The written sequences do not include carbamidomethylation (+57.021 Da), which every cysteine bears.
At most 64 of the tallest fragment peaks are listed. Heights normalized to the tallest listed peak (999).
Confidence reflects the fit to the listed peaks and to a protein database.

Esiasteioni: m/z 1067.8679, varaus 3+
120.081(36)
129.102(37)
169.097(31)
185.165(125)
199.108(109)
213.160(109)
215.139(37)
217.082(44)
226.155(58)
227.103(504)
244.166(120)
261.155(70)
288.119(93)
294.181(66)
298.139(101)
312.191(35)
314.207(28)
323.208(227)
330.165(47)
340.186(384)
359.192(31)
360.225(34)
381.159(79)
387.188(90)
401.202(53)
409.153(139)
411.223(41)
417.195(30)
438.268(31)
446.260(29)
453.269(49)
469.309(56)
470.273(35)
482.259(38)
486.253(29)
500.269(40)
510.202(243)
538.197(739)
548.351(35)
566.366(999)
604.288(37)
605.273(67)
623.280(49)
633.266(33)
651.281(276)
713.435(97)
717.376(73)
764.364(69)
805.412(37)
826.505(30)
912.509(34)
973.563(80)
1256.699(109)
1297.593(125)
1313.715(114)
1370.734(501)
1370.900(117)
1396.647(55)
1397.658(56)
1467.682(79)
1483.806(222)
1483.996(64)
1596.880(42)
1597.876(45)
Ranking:
* VLTDAVDDITSIDDFLAVSENHILEDVNK picked at isotope +1 [0.90]
Modifications: none | Formula: C139H222N34O52 | Monoisotopic mass: 3199.5772 Da | Intensity explained: 9% | Cleavages seen: 7 of 28 | Precursor neutral mass: 3200.582 Da (M+1 peak) | Stretches of unproven order: V1-L2, D4-A5, V6-I23, E25-D26, N28-K29
Assigned peaks:
120.081(36) <Imm-F>
129.102(37) <y1-H2O>
169.097(31) <?>
185.165(125) <a2>
199.108(109) <?>
213.160(109) <b2>
215.139(37) <?>
217.082(44) <?>
226.155(58) <?>
227.103(504) <?>
244.166(120) <?>
261.155(70) <y2>
288.119(93) <?>
294.181(66) <?>
298.139(101) <?>
312.191(35) <?>
314.207(28) <b3>
323.208(227) <?>
330.165(47) <?>
340.186(384) <?>
359.192(31) <y6^2+>
360.225(34) <y3>
381.159(79) <?>
387.188(90) <?>
401.202(53) <?>
409.153(139) <?>
411.223(41) <b4-H2O>
417.195(30) <?>
438.268(31) <?>
446.260(29) <?>
453.269(49) <?>
469.309(56) <?>
470.273(35) <?>
482.259(38) <b5-H2O>
486.253(29) <?>
500.269(40) <b5>
510.202(243) <?>
538.197(739) <?>
548.351(35) <?>
566.366(999) <?>
604.288(37) <y5>
605.273(67) <?>
623.280(49) <?>
633.266(33) <?>
651.281(276) <?>
713.435(97) <?>
717.376(73) <y6>
764.364(69) <?>
805.412(37) <?>
826.505(30) <?>
912.509(34) <?>
973.563(80) <?>
1256.699(109) <?>
1297.593(125) <?>
1313.715(114) <?>
1370.734(501) <?>
1370.900(117) <?>
1396.647(55) <?>
1397.658(56) <?>
1467.682(79) <?>
1483.806(222) <?>
1483.996(64) <?>
1596.880(42) <?>
1597.876(45) <?>

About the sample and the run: Sample organism: Homo sapiens. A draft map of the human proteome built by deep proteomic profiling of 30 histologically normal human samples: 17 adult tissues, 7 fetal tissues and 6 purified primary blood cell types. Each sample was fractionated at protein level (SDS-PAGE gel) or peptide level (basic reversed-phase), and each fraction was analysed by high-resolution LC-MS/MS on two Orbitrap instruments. The experiment used HCD for fragmentation.